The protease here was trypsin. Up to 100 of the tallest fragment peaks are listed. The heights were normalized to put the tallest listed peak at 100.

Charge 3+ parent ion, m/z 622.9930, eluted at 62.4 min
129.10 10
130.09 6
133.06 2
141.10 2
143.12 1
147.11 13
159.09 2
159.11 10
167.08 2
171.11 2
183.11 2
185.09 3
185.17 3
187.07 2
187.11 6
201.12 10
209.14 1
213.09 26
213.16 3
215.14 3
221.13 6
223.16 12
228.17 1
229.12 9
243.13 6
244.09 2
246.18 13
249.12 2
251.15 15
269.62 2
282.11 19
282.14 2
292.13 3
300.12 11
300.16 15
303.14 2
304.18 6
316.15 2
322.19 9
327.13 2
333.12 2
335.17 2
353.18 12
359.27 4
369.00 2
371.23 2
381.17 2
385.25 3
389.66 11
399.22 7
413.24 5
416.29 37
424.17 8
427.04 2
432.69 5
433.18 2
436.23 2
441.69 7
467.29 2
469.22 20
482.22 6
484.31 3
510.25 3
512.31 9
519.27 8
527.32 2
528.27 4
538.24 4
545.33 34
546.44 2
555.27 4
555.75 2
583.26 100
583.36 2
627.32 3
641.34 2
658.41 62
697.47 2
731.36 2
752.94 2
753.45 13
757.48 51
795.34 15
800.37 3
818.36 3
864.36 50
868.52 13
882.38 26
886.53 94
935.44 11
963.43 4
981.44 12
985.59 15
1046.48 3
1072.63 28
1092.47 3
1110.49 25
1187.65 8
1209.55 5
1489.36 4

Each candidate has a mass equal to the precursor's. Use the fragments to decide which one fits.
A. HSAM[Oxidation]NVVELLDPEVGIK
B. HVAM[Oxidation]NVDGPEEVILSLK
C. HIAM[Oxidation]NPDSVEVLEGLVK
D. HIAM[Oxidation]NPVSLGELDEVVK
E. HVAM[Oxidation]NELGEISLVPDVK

Chosen: C (HIAM[Oxidation]NPDSVEVLEGLVK).

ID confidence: firm, 99%
Fragment matches:
y1-17	130.09
internal GL-28	143.12
y1	147.11
internal SV-28	159.11
internal GL	171.11
internal PD-28	185.09
internal VL-28	185.17
internal EG	187.07
internal SV	187.11
internal VE-28	201.12
internal PD	213.09
internal VL	213.16
internal LE-28	215.14
a2	223.16
y2-18	228.17
internal VE	229.12
internal LE	243.13
y2	246.18
b2	251.15
internal PDS-18	282.11
internal LEG-18	282.14
b5^2+	292.13
internal PDS	300.12
internal LEG	300.16
b3-18	304.18
internal SVE	316.15
b3	322.19
internal NPD	327.13
internal AM[Oxidation]N	333.12
y3	359.27
b7-17^2+	389.66
internal VLEG	399.22
internal LEGL	413.24
y4	416.29
b8-18^2+	432.69
b8-17^2+	433.18
b8^2+	441.69
b4	469.22
b9-18^2+	482.22
b5-64	519.27
y5-18	527.32
y5	545.33
a5	555.27
b10^2+	555.75
b5	583.26
y6	658.41
y7	757.48
b7	795.34
b8-18	864.36
y8-18	868.52
b8	882.38
y8	886.53
b9-18	963.43
b9	981.44
y9	985.59
y10	1072.63
b10-18	1092.47
b10	1110.49
y11	1187.65
b11	1209.55